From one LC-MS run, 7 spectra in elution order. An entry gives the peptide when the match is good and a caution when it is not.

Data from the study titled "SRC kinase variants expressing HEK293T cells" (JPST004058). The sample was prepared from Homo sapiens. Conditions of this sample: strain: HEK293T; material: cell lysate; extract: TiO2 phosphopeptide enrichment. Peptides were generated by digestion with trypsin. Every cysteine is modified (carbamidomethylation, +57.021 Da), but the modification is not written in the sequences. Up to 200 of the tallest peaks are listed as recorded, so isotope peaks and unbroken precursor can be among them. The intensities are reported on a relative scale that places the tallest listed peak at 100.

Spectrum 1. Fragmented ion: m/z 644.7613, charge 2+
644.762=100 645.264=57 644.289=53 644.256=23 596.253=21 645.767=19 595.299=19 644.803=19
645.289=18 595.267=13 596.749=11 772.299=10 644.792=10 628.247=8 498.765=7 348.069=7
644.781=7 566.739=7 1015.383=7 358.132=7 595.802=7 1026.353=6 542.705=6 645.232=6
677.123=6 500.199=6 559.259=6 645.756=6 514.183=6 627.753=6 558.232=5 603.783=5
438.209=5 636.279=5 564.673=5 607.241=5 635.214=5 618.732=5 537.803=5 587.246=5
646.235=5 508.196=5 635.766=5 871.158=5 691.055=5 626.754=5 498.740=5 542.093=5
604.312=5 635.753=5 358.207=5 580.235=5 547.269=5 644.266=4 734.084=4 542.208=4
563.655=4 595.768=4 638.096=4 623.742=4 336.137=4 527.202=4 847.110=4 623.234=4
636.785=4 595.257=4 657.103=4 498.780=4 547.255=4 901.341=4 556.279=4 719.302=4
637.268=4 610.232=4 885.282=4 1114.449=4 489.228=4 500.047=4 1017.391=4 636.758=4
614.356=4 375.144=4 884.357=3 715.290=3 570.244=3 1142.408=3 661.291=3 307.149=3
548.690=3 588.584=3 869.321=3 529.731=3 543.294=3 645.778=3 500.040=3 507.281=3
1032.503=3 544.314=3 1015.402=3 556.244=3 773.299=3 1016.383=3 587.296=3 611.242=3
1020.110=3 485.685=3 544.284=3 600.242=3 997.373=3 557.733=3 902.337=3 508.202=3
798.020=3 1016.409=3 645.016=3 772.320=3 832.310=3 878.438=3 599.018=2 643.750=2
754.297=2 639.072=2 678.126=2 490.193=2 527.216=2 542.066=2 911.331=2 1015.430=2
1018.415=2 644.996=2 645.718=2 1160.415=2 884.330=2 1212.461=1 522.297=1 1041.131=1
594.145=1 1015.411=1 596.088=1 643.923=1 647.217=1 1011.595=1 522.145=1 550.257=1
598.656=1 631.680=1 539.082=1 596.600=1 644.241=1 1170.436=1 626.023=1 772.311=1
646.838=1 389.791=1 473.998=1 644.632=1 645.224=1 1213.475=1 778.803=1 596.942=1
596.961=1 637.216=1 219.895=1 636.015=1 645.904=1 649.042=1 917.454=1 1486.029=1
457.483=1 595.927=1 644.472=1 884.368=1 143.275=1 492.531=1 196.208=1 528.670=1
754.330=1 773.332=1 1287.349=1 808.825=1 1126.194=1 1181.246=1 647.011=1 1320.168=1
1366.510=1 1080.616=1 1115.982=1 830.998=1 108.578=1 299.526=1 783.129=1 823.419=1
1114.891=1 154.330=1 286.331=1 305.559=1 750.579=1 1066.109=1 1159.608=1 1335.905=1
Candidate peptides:
- SSVNEGSTY(+79.97)HK [99%]
Identified fragments: b5-NH3 = 500.199 | y8++ = 508.196 | y3 = 527.202 | y9++ = 557.733 | y4-H2O = 610.232 | y4 = 628.247 | precursor-H2O++ = 635.753 | precursor++ = 644.762 | y6-H2O = 754.297 | y6 = 772.299 | y6 isotope = 773.299 | y7 = 901.341 | y7 isotope = 902.337 | y8-H2O = 997.373 | y8 = 1015.383 | y9 = 1114.449 | b10 = 1142.408

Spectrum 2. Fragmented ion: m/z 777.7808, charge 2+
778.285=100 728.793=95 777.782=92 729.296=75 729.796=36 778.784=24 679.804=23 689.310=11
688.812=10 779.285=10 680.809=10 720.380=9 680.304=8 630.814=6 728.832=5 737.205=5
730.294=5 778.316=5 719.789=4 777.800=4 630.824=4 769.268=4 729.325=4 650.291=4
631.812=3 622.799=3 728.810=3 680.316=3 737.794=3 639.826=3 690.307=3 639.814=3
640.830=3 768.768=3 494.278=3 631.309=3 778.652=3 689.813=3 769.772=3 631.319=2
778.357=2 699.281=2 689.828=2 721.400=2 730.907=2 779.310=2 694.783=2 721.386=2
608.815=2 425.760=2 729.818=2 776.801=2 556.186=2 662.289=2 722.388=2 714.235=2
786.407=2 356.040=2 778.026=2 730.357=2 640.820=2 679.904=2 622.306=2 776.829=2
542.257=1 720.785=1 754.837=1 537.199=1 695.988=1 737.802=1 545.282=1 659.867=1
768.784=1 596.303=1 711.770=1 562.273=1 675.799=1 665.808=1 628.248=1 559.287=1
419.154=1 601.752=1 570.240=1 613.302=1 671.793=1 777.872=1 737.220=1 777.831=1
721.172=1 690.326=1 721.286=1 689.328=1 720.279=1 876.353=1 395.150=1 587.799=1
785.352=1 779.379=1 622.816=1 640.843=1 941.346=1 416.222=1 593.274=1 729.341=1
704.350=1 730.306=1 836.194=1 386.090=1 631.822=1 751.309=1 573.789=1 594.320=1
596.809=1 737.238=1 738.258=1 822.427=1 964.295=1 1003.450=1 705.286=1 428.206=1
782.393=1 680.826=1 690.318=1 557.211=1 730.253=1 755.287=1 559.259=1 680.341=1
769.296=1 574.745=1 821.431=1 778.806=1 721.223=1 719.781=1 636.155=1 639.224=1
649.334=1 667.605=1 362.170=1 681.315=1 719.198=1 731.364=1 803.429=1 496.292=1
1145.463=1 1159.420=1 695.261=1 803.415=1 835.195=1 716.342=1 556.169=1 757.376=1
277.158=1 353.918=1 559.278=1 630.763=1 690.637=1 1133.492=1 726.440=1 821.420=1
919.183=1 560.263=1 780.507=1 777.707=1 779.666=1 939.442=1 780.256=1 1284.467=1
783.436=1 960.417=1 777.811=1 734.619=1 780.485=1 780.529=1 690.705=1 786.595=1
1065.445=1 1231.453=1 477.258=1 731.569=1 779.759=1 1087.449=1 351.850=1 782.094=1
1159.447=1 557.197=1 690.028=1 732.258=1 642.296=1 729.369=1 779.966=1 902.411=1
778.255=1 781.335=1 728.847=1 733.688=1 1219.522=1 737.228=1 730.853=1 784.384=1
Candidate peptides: no confident match

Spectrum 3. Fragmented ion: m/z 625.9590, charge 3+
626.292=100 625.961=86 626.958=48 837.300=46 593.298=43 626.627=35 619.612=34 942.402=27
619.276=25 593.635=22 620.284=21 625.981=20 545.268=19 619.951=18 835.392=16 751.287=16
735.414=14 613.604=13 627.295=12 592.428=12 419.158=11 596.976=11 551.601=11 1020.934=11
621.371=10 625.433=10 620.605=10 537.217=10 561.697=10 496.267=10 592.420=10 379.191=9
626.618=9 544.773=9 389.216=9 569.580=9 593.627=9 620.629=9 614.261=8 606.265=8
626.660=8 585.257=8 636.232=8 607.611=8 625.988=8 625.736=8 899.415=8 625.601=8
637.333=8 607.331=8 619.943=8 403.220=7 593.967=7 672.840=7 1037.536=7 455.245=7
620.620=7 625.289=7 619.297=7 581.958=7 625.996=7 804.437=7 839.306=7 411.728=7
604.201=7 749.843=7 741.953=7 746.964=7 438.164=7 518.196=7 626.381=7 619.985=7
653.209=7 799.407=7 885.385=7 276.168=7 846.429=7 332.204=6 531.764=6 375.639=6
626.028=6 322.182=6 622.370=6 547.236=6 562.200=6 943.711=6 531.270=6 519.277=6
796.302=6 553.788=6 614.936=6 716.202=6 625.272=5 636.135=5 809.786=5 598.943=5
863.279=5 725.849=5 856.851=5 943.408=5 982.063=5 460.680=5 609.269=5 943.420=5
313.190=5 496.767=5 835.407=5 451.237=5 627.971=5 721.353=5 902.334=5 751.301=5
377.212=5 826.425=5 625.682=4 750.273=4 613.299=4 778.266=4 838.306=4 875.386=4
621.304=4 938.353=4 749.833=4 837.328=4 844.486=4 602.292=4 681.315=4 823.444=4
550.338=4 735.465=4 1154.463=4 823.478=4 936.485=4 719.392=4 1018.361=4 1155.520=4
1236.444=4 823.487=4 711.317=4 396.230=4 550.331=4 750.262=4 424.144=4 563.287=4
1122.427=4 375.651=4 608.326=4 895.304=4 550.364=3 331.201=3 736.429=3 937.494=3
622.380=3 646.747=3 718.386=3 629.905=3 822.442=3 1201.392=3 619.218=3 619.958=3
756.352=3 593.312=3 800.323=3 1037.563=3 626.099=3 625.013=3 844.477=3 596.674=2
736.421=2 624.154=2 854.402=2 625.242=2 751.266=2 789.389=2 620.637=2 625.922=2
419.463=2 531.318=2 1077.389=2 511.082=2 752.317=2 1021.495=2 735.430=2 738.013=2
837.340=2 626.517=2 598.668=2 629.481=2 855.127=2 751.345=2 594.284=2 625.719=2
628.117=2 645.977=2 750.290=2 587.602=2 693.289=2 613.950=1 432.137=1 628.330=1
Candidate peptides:
- KPNPLANSNTSGY(+79.97)SESK picked at isotope +2 [30%]
Identified fragments: b3-H2O = 322.182 | y6++ = 375.639 | b8-NH3++ = 403.220 | b8++ = 411.728 | y7++ = 419.158 | y8-H2O++ = 460.680 | y9-NH3++ = 518.196 | b10++ = 519.277 | b5 = 550.338 | b11-H2O++ = 553.788 | y10-NH3++ = 561.697 | y10-NH3++ isotope = 562.200 | precursor-H2O+++ = 619.276 | precursor-NH3+++ = 619.612 | precursor-NH3+++ isotope = 619.943 | precursor-NH3+++ isotope = 619.951 | precursor-NH3+++ 2nd isotope = 620.284 | precursor-NH3+++ 3rd isotope = 620.620 | b6 = 621.371 | b6 isotope = 622.370 | b6 isotope = 622.380 | b7-NH3 = 718.386 | b7-NH3 isotope = 719.392 | b7 = 735.414 | b7 isotope = 736.421 | y6 = 750.273 | b8-H2O = 804.437 | b8 = 822.442 | b8 isotope = 823.444 | y7 = 837.300 | y7 isotope = 838.306 | y7 2nd isotope = 839.306 | b9 = 936.485 | b9 isotope = 937.494 | y8 = 938.353 | b10 = 1037.536 | y11-NH3 = 1236.444

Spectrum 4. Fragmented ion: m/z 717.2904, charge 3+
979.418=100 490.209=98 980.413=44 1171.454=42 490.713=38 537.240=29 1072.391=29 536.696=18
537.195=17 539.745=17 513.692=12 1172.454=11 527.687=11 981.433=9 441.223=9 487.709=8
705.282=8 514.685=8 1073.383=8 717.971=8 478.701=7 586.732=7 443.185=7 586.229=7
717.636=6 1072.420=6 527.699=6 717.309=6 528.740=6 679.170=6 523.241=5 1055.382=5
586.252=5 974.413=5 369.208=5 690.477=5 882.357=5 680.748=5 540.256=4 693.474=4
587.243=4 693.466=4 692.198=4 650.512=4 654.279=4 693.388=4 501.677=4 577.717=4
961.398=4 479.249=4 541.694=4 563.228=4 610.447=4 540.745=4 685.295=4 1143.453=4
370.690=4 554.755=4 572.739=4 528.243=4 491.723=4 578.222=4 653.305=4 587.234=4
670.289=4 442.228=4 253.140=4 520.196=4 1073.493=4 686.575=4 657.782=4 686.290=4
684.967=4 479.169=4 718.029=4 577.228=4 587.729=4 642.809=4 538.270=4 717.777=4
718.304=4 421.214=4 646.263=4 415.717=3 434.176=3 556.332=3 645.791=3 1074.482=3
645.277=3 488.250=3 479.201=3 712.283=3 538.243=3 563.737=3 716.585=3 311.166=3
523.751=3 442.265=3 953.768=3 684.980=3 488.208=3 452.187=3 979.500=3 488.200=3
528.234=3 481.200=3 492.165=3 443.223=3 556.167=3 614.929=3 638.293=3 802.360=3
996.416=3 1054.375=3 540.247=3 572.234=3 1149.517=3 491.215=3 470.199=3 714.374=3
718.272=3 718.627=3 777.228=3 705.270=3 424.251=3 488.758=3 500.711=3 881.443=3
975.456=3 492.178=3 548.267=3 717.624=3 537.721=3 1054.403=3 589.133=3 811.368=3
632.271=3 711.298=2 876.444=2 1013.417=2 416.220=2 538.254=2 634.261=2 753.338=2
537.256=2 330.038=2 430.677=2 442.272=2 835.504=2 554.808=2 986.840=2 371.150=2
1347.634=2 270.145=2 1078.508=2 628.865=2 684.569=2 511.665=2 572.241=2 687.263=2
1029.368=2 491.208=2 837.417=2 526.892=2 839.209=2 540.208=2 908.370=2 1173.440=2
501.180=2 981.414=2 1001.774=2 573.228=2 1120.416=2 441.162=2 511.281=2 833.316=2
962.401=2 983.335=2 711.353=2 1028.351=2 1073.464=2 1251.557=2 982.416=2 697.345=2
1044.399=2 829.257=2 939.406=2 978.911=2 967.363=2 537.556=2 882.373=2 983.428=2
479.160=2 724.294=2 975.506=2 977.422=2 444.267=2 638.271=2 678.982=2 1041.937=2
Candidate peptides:
- RSS(+79.97)QPS(+79.97)PTAVPASDS(+79.97)PPTK [45%]
- RS(+79.97)SQPS(+79.97)PTAVPASDS(+79.97)PPTK [30%]
- RSS(+79.97)QPS(+79.97)PTAVPAS(+79.97)DSPPTK [10%]
- RS(+79.97)SQPS(+79.97)PTAVPAS(+79.97)DSPPTK [5%]
Identified fragments (best match): internal PTA = 270.145 | y4-H2O = 424.251 | b4-H3PO4 = 441.223 | b4-H3PO4 isotope = 442.228 | y4 = 442.265 | b8-H3PO4++ = 452.187 | y9-H2O++ = 481.200 | b9-H3PO4++ = 487.709 | b9-H3PO4++ isotope = 488.208 | y9++ = 490.209 | y9++ isotope = 490.713 | y9++ 2nd isotope = 491.215 | b8-H2O++ = 492.165 | b8++ = 501.180 | y5-H3PO4 = 511.281 | b9-H2O++ = 527.687 | b9++ = 536.696 | b9++ isotope = 537.195 | b10-H3PO4++ = 537.240 | b5-H3PO4 = 538.270 | y10++ = 539.745 | y10++ isotope = 540.247 | b10-H2O++ = 577.228 | b10-NH3++ = 577.717 | b10-NH3++ isotope = 578.222 | b10++ = 586.229 | b10++ isotope = 586.732 | b10++ 2nd isotope = 587.234 | b6-H3PO4 = 705.270 | b13-NH3++ = 705.282 | precursor-H2O+++ = 711.298 | y6 = 724.294 | y9-H3PO4 = 881.443 | y8 = 882.357 | y9-H2O = 961.398 | y9-H2O isotope = 962.401 | b9-H3PO4 = 974.413 | y9 = 979.418 | y9 isotope = 980.413 | y9 2nd isotope = 981.414 | y9 3rd isotope = 982.416 | b8-H2O = 983.335 | b9-H2O = 1054.375 | b9 = 1072.391 | b10-H3PO4 = 1073.464 | a10 = 1143.453 | y11 = 1149.517 | b10 = 1171.454 | b10 isotope = 1172.454 | y13 = 1347.634

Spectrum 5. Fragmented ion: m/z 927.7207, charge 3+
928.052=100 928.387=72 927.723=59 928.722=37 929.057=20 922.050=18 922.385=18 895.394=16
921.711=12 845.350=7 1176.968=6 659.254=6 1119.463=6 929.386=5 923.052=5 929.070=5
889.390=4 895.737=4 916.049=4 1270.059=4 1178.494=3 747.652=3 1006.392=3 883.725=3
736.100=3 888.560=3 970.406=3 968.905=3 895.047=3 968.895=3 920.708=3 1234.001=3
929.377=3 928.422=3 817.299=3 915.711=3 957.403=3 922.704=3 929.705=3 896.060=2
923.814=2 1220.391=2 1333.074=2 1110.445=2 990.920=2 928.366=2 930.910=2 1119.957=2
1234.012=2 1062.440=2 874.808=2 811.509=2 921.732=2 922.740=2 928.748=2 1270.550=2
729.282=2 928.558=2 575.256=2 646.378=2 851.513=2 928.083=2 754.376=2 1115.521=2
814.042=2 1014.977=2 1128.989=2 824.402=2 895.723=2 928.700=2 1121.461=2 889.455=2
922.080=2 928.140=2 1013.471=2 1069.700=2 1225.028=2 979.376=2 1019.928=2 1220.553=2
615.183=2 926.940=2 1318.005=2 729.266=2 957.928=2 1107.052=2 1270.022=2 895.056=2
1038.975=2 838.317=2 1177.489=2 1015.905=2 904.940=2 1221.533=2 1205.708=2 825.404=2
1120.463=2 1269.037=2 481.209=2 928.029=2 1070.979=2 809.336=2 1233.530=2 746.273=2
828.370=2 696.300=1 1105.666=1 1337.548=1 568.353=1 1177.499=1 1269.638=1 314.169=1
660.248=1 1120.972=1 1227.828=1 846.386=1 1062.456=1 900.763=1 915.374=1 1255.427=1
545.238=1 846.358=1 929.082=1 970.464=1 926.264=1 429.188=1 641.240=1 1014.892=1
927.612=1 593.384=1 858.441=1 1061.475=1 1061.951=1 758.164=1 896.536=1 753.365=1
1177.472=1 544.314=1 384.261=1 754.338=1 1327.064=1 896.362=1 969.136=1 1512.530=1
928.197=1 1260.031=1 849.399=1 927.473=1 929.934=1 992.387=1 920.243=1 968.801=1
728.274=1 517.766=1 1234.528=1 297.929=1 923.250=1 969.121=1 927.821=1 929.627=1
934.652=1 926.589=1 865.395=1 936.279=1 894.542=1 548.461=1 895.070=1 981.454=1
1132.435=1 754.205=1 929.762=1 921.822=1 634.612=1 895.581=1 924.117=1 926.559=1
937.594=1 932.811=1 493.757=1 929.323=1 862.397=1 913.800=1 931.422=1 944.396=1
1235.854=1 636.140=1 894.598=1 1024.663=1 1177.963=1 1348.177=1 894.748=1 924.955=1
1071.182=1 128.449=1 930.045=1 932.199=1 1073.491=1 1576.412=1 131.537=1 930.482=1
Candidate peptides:
- EDALDDSVSSSS(+79.97)VHAS(+79.97)PLASS(+79.97)PVRK [30%]
- EDALDDSVSS(+79.97)SSVHAS(+79.97)PLASS(+79.97)PVRK [10%]
- EDALDDSVSSS(+79.97)SVHAS(+79.97)PLASS(+79.97)PVRK [10%]
- EDALDDSVS(+79.97)SSSVHAS(+79.97)PLASS(+79.97)PVRK [10%]
Identified fragments (best match): y9++ = 517.766 | y5-H3PO4 = 568.353 | b6-H2O = 641.240 | b6 = 659.254 | b7-H2O = 728.274 | y6 = 753.365 | y7 = 824.402 | y7 isotope = 825.404 | b8 = 845.350 | y23+++ = 846.358 | precursor-H3PO4+++ = 895.056 | precursor-H2O+++ = 921.711 | precursor-H2O+++ isotope = 922.050 | precursor-H2O+++ 2nd isotope = 922.385 | precursor+++ = 927.723 | precursor+++ isotope = 928.052 | y17++ = 968.905 | b18++ = 979.376 | b19++ = 1014.892 | y19++ = 1061.951 | y19++ isotope = 1062.456 | y20++ = 1119.463 | y20++ isotope = 1119.957 | y20++ 2nd isotope = 1120.463 | y20++ 3rd isotope = 1120.972 | y21++ = 1176.968 | y21++ isotope = 1177.472 | y21++ 2nd isotope = 1177.963 | y22++ = 1233.530 | b12-H2O = 1255.427 | y23-H2O++ = 1260.031 | y23++ = 1269.037

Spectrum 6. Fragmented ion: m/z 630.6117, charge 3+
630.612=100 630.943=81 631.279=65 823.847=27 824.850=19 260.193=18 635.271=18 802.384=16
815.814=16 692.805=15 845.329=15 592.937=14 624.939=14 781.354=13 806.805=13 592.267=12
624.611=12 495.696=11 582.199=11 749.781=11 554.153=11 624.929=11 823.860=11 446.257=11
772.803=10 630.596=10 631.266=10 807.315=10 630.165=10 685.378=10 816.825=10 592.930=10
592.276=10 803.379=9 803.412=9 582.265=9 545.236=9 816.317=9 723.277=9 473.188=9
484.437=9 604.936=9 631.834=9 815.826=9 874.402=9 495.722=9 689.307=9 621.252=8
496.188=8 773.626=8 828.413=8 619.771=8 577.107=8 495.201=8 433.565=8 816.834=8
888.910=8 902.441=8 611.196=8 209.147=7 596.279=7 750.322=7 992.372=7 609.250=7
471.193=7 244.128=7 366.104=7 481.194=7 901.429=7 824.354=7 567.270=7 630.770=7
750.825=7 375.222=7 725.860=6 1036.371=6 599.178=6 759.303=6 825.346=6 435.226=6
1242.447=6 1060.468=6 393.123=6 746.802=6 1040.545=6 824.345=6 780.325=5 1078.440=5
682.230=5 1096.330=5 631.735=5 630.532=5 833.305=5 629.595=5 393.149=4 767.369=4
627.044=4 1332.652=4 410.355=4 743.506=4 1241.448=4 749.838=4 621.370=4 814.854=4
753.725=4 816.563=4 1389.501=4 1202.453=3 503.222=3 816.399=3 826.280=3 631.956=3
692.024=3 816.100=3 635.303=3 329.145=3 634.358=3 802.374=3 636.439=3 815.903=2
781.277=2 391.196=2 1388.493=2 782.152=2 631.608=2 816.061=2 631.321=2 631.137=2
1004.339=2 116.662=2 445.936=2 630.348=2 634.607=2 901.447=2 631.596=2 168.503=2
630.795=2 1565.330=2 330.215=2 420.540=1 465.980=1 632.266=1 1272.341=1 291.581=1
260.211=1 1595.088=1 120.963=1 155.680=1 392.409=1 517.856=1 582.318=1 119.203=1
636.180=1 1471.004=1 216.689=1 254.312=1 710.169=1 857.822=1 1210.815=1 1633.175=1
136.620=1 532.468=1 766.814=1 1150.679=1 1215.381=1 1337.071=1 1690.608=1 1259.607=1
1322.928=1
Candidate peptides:
- DKFN(+0.98)ECGHVLY(+79.97)ADIK [90%]
Identified fragments: b2 = 244.128 | y2 = 260.193 | y3 = 375.222 | b3 = 391.196 | y4 = 446.257 | b8++ = 495.201 | b10-H2O++ = 592.267 | y10-NH3++ = 619.771 | precursor-H2O+++ = 624.611 | precursor-NH3+++ = 624.929 | precursor+++ = 630.612 | precursor+++ isotope = 630.943 | precursor+++ 2nd isotope = 631.279 | precursor+++ 3rd isotope = 631.608 | b5 = 635.271 | y11++ = 692.805 | b12-NH3++ = 749.781 | y12++ = 750.322 | y12++ isotope = 750.825 | y6 = 802.374 | b13-H2O++ = 806.805 | y13-H2O++ = 814.854 | b13++ = 815.814 | y13++ = 823.847 | y13++ isotope = 824.345 | y13++ isotope = 824.354 | y7 = 901.429 | y7 isotope = 902.441

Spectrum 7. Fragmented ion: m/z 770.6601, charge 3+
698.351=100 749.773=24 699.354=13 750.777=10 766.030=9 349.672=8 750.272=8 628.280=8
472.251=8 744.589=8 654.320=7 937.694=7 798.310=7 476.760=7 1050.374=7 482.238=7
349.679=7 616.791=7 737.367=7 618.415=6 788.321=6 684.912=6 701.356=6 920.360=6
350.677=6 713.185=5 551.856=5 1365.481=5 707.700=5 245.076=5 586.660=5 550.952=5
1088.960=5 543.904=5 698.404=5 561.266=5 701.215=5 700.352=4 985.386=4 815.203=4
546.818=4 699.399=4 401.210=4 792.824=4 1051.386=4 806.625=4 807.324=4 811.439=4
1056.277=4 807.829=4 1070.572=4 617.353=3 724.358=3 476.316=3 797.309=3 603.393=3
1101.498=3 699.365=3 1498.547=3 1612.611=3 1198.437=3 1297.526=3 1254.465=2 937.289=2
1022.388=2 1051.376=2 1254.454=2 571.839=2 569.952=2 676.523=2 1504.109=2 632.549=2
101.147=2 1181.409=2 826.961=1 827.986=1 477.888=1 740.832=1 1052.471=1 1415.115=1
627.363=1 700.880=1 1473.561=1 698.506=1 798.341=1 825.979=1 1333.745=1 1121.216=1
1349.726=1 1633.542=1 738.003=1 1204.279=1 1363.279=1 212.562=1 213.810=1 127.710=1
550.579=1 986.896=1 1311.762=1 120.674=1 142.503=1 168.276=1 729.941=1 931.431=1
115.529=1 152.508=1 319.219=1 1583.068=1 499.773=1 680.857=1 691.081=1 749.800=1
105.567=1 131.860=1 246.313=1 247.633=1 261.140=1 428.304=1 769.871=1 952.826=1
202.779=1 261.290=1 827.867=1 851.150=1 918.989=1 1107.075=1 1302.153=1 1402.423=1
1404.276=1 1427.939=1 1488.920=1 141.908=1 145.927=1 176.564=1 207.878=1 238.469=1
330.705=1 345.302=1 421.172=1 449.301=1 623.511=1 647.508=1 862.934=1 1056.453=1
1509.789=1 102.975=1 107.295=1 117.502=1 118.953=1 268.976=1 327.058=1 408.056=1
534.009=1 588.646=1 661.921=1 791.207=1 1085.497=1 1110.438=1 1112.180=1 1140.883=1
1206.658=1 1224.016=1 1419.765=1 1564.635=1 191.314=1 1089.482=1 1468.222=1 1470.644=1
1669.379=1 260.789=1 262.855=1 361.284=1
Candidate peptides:
- KEDGTFY(+79.97)EFGEDIPEAPER picked at isotope +1 [55%]
Identified fragments: y6++ = 349.679 | y3 = 401.210 | internal DGTF = 421.172 | y4 = 472.251 | y6 = 698.351 | y6 isotope = 699.354 | y6 2nd isotope = 700.352 | b12++ = 749.773 | b12++ isotope = 750.272 | b12++ 2nd isotope = 750.777 | b13-H2O++ = 797.309 | y13-H2O++ = 807.324 | y13-H2O++ isotope = 807.829 | y7 = 811.439 | a8 = 1022.388 | b8 = 1050.374 | b8 isotope = 1051.376 | b8 isotope = 1051.386 | b10 = 1254.465 | b11-H2O = 1365.481 | b12 = 1498.547